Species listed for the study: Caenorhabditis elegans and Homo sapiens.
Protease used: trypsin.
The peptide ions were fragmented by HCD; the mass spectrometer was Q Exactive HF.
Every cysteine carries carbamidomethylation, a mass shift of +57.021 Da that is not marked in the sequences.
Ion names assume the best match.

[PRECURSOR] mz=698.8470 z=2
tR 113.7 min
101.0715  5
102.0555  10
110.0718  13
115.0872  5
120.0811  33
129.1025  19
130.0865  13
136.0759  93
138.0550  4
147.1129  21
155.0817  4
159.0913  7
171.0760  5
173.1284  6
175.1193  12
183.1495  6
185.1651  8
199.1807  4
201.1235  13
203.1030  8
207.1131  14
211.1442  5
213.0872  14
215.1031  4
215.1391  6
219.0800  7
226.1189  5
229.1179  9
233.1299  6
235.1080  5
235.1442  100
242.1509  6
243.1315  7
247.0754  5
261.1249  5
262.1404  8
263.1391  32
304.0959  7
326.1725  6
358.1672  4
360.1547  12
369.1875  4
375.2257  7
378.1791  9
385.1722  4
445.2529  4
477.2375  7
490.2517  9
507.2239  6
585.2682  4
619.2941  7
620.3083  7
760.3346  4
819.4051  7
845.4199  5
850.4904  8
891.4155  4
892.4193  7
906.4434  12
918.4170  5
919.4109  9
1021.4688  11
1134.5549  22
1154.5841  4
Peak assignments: 147.1129 [y1 +K], 262.1404 [y2 +D], 375.2257 [y3 +L], 490.2517 [y4 +D], 619.2941 [y5 +E], 819.4051 [y7 +SL], 906.4434 [y8 +S], 1021.4688 [y9 +D], 1134.5549 [y10 +L], 263.1391 [b2 +YV], 129.1025 [y1-H2O], 130.0865 [y1-NH3], 235.1442 [a2], 173.1284 [internal SL-CO], 201.1235 [internal SL], 229.1179 [internal LD], 102.0555 [E immonium], 136.0759 [Y immonium]
ID: YVLDSSLEDLDK
Estimated confidence: 0.99
Also possible: none
Modified residues: none | Mass error: +1.8 ppm | Intensity explained: 55% | Bonds covered: 9 of 11 | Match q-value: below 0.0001 | From protein: Zinc metalloproteinase nas-11 (nas-11, Q21432) | Location: 349-360 | Organism: Caenorhabditis elegans